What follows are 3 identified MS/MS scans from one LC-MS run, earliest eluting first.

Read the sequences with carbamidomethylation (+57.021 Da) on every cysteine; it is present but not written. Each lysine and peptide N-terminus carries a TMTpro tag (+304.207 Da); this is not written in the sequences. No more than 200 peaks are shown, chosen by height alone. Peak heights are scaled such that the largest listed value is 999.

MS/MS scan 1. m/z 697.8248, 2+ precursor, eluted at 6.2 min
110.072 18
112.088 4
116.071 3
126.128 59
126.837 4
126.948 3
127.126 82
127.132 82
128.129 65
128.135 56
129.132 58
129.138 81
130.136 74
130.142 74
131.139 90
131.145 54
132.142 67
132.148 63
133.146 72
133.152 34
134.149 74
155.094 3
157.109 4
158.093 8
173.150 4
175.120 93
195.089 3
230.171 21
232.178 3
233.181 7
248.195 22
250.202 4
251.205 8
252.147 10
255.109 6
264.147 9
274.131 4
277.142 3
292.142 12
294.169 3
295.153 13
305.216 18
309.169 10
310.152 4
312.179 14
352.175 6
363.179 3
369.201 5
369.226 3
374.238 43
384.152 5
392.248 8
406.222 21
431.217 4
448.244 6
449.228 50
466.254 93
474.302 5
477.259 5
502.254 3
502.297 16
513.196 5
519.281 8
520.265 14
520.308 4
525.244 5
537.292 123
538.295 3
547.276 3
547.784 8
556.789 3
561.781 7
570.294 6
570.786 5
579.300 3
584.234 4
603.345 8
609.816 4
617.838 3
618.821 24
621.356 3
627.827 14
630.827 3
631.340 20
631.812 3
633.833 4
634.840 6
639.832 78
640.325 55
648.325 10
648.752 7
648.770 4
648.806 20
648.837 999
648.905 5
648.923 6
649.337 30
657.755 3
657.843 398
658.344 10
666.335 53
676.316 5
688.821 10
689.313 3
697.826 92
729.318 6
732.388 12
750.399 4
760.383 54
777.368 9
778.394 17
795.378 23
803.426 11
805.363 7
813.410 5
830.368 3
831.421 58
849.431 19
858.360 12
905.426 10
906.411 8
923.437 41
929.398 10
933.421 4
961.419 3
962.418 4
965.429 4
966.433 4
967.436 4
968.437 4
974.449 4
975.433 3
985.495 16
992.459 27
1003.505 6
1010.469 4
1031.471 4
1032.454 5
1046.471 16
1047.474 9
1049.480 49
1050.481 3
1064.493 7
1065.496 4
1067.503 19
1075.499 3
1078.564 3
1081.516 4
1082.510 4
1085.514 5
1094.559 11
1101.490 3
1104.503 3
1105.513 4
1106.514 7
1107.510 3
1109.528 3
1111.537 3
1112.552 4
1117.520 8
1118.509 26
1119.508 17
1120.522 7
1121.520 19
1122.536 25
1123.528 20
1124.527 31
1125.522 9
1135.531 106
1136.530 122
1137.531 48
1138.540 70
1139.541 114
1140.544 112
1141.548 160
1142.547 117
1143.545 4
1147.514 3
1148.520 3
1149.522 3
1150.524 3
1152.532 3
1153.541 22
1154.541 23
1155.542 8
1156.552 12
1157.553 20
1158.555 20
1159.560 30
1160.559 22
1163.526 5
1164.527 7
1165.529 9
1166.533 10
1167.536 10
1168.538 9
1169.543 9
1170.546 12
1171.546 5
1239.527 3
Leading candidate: S(ph)QEEAPGHR
Probability correct: 99%
Error: +2.8 ppm
Matched intensity: 55%
Bonds covered: 8 of 8
Taxon: Mus musculus
Order not fixed by the main ion series: none
Peak identities:
* 648.84 = precursor-H3PO4^2
* 537.29 = y5
* 466.25 = y4
* 175.12 = y1
* 697.83 = precursor^2
* 131.14 = reporter ion
* 127.13 = reporter ion
* 127.13 = reporter ion
* 129.14 = reporter ion
* 130.14 = reporter ion
* 134.15 = reporter ion
* 130.14 = reporter ion
* 133.15 = reporter ion
* 132.14 = reporter ion
* 128.13 = reporter ion
* 132.15 = reporter ion
* 126.13 = reporter ion
* 831.42 = b5-H3PO4
* 129.13 = reporter ion
* 128.14 = reporter ion
* 131.15 = reporter ion
* 760.38 = b4-H3PO4
* 666.34 = y6
* 449.23 = y4-NH3
* 923.44 = y8
* 133.15 = reporter ion
* 649.34 = precursor-H3PO4^2 isotope
* 795.38 = y7
* 631.34 = b3-H3PO4
* 110.07 = immonium H
* 305.22 = tag ion
* 985.50 = b7-H3PO4
* 502.30 = b2-H3PO4
* 520.27 = y5-NH3
* 312.18 = y2
* 295.15 = y2-NH3
* 858.36 = b4
* 292.14 = internal PGH
* 648.33 = y6-H2O
* 905.43 = y8-H2O
* 929.40 = b5
* 688.82 = precursor-H2O^2
* 777.37 = y7-H2O
* 158.09 = y1-NH3
* 906.41 = y8-NH3
* 561.78 = b8-H3PO4^2
* 448.24 = y4-H2O
* 352.18 = y3-NH3
* 729.32 = b3
* 369.20 = y3
* 157.11 = y1-H2O
* 112.09 = immonium R-NH3
* 363.18 = internal APGH
* 689.31 = precursor-NH3^2
* 538.30 = y5 isotope
* 195.09 = internal GH
* 294.17 = y2-H2O
* 830.37 = a4

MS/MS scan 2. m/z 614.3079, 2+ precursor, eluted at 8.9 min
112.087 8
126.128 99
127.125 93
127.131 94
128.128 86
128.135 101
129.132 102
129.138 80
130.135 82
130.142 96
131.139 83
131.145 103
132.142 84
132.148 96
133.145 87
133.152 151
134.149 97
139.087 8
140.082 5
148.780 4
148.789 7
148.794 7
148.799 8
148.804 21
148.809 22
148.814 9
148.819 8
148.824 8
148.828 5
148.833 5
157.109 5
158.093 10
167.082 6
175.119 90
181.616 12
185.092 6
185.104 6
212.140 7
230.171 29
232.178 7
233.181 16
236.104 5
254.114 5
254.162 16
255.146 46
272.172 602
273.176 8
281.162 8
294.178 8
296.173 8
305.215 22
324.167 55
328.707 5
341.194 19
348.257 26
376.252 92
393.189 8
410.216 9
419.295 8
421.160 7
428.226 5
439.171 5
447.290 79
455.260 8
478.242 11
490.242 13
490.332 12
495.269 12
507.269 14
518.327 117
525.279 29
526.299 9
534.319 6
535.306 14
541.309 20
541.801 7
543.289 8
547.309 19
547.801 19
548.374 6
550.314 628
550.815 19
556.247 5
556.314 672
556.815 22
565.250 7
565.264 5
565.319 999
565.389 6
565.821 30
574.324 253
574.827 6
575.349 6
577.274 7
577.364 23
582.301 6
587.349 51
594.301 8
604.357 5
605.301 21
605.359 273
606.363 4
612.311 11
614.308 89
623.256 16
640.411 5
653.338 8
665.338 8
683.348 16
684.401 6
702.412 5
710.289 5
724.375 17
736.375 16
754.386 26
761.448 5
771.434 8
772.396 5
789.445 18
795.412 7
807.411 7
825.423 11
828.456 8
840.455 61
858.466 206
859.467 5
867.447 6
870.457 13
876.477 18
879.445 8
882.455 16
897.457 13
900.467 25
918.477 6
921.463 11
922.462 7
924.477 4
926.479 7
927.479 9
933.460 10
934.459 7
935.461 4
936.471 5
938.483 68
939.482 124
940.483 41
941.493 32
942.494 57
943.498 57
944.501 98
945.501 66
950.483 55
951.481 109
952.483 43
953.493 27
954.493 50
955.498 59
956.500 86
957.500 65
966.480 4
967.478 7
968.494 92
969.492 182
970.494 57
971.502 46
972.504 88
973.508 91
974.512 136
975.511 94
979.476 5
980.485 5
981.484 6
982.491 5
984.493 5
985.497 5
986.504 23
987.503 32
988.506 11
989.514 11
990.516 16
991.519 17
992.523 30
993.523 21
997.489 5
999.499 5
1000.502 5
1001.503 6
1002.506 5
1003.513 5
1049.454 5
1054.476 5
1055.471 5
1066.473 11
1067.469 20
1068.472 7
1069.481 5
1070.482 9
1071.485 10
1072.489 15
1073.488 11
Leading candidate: AAASPSS(ph)PR
Probability correct: 99%
Error: +2.6 ppm
Matched intensity: 50%
Bonds covered: 8 of 8
Taxon: Mus musculus
Order not fixed by the main ion series: none
Peak identities:
* 565.32 = precursor-H3PO4^2
* 272.17 = y2
* 605.36 = b4
* 858.47 = b7-H3PO4
* 133.15 = reporter ion
* 518.33 = b3
* 131.15 = reporter ion
* 129.13 = reporter ion
* 128.14 = reporter ion
* 126.13 = reporter ion
* 134.15 = reporter ion
* 130.14 = reporter ion
* 132.15 = reporter ion
* 127.13 = reporter ion
* 127.13 = reporter ion
* 376.25 = b1
* 175.12 = y1
* 614.31 = precursor^2
* 133.15 = reporter ion
* 128.13 = reporter ion
* 132.14 = reporter ion
* 131.14 = reporter ion
* 130.14 = reporter ion
* 129.14 = reporter ion
* 447.29 = b2
* 587.35 = b4-H2O
* 255.15 = y2-NH3
* 565.82 = precursor-H3PO4^2 isotope
* 525.28 = y5-H3PO4
* 754.39 = y8-H3PO4
* 348.26 = a1
* 577.36 = a4
* 305.22 = tag ion
* 605.30 = precursor-H2O^2
* 341.19 = y3-H3PO4
* 789.45 = b6
* 623.26 = y5
* 254.16 = y2-H2O
* 683.35 = y7-H3PO4
* 490.33 = a3
* 612.31 = y6-H3PO4
* 158.09 = y1-NH3
* 419.30 = a2
* 771.43 = b6-H2O
* 273.18 = y2 isotope
* 112.09 = immonium R-NH3
* 421.16 = y3-H2O
* 684.40 = b5-H2O
* 167.08 = internal SP-H2O
* 185.09 = internal SP
* 761.45 = a6
* 859.47 = b7-H3PO4 isotope
* 428.23 = y4-H3PO4
* 157.11 = y1-H2O
* 702.41 = b5
* 439.17 = y3
* 710.29 = y6
* 606.36 = b4 isotope

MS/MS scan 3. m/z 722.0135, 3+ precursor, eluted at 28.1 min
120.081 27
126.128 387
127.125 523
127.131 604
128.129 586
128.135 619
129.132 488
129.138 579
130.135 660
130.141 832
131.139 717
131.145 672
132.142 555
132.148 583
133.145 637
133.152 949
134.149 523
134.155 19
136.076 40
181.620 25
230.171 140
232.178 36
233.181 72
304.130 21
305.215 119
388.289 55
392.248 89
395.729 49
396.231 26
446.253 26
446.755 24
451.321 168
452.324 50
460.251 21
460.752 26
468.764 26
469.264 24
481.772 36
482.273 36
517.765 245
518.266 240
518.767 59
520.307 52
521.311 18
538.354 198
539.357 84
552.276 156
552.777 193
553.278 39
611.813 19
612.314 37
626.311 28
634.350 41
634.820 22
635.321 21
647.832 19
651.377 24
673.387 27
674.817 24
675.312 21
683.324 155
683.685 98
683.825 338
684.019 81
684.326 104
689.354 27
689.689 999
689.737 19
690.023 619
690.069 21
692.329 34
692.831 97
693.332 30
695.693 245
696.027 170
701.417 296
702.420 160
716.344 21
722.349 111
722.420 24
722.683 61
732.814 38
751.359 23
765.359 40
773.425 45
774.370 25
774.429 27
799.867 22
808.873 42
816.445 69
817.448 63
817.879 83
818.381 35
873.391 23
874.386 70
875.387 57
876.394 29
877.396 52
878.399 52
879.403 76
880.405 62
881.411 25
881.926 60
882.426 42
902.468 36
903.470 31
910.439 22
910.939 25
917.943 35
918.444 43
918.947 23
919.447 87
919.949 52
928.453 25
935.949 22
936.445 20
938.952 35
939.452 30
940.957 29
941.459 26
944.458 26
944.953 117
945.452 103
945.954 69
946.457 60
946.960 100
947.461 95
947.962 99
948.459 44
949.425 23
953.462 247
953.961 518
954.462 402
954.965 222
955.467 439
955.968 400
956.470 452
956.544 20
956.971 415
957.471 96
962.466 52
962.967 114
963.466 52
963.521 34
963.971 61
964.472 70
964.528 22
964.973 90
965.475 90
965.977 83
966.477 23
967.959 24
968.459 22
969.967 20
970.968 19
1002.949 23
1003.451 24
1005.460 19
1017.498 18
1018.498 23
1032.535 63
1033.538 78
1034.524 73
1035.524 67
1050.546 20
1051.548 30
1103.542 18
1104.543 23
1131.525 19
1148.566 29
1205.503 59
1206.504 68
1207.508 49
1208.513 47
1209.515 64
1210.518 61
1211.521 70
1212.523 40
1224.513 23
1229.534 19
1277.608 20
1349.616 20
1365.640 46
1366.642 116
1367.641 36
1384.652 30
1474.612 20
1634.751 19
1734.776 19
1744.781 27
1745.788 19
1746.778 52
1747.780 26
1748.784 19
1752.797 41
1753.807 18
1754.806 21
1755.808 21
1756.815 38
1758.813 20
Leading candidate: SQNREDS(ph)FDYSK
Probability correct: 99%
Error: +2.6 ppm
Matched intensity: 54%
Bonds covered: 11 of 11
Taxon: Mus musculus
Order not fixed by the main ion series: none
Peak identities:
* 133.15 = reporter ion
* 130.14 = reporter ion
* 131.14 = reporter ion
* 131.15 = reporter ion
* 130.14 = reporter ion
* 133.15 = reporter ion
* 128.14 = reporter ion
* 127.13 = reporter ion
* 128.13 = reporter ion
* 132.15 = reporter ion
* 129.14 = reporter ion
* 132.14 = reporter ion
* 134.15 = reporter ion
* 127.13 = reporter ion
* 129.13 = reporter ion
* 126.13 = reporter ion
* 701.42 = y3
* 517.77 = b6^2
* 518.27 = b6^2 isotope
* 538.35 = y2
* 552.78 = b7-H3PO4^2 isotope
* 451.32 = y1
* 702.42 = y3 isotope
* 552.28 = b7-H3PO4^2
* 683.32 = b9-H3PO4^2
* 305.22 = tag ion
* 392.25 = b1
* 539.36 = y2 isotope
* 1033.54 = y6-H3PO4 isotope
* 1034.52 = b6
* 816.45 = y4
* 1035.52 = b6 isotope
* 817.45 = y4 isotope
* 1032.54 = y6-H3PO4
* 518.77 = b6^2 2nd isotope
* 520.31 = b2
* 452.32 = y1 isotope
* 395.73 = b4^2
* 1365.64 = b9-H3PO4
* 773.43 = b4-NH3
* 634.35 = b3
* 136.08 = immonium Y
* 553.28 = b7-H3PO4^2 2nd isotope
* 902.47 = b5-NH3
* 963.52 = y5
* 903.47 = b5-NH3 isotope
* 774.43 = b4-NH3 isotope
* 689.35 = precursor-H3PO4^3
* 120.08 = immonium F
* 396.23 = b4^2 isotope
* 1018.50 = b6-NH3 isotope
* 1104.54 = b7-H3PO4 isotope
* 964.53 = y5 isotope
* 716.34 = precursor-NH3^3
* 460.25 = b5^2
* 134.16 = reporter ion
* 521.31 = b2 isotope
* 1017.50 = b6-NH3
* 1103.54 = b7-H3PO4

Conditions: Sample species: Mus musculus. Recorded for this sample: strain: C57BL/6J; material: substantia nigra; extract: phosphopeptide enrichment (Fe-NTA); method: TMTpro multiplex, Orbitrap LC-MS/MS; mixed conditions: alpha-synuclein monomer or preformed fibril injection, normoxia (21% oxygen) or hypoxia (11% oxygen). Cleaved with trypsin. These are HCD spectra.